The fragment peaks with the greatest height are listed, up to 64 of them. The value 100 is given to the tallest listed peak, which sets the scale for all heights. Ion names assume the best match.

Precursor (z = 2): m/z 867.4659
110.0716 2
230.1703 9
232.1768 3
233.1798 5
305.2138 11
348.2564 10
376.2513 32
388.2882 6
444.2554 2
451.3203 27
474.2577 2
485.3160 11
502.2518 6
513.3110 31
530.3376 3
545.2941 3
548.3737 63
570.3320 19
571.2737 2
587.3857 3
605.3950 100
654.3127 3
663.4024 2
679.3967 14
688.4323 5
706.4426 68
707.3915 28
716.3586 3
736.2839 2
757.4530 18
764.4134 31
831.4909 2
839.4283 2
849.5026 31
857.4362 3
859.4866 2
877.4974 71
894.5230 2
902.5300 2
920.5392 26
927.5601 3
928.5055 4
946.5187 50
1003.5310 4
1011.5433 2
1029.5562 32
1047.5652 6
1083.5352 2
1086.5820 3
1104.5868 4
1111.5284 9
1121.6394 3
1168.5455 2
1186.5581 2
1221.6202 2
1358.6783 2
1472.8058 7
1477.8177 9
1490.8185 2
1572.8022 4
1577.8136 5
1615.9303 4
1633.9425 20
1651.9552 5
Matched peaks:
451.32,y1+ +K[TMTpro]
548.37,y2+ +P
605.40,y3+ +G
706.44,y4+ +T
857.44,y5+ +C[Trioxidation]
1221.62,y9+
1358.68,y10+ +H
376.25,b1+ +[TMTpro]-A
513.31,b2+ +H
570.33,b3+ +G
707.39,b4+ +H
764.41,b5+ +G
877.50,b6+ +I
1186.56,b9+ +C[Trioxidation]TG
587.39,y3-H2O+
688.43,y4-H2O+
839.43,y5-H2O+
859.49,b6-H2O+
1111.53,b8-H2O+
1168.55,b9-H2O+
348.26,a1+
485.32,a2+
679.40,a4+
849.50,a6+
110.07,H immonium
305.21,whole tag
Top hit: [TMTpro]-AHGHGIC[Trioxidation]TGPK[TMTpro], 0.45; [TMTpro]-AHGHGLC[Trioxidation]TGPK[TMTpro], 0.45
Leucine and isoleucine cannot be told apart here.
Neutral mass: 1732.917 Da

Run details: Origin (species): Homo sapiens. Enzymatic digestion was performed using trypsin. Note that the instrument was Q Exactive HF-X. Peaks come from MaxQuant's processed lists, in which most multiply charged fragments are given as 1+.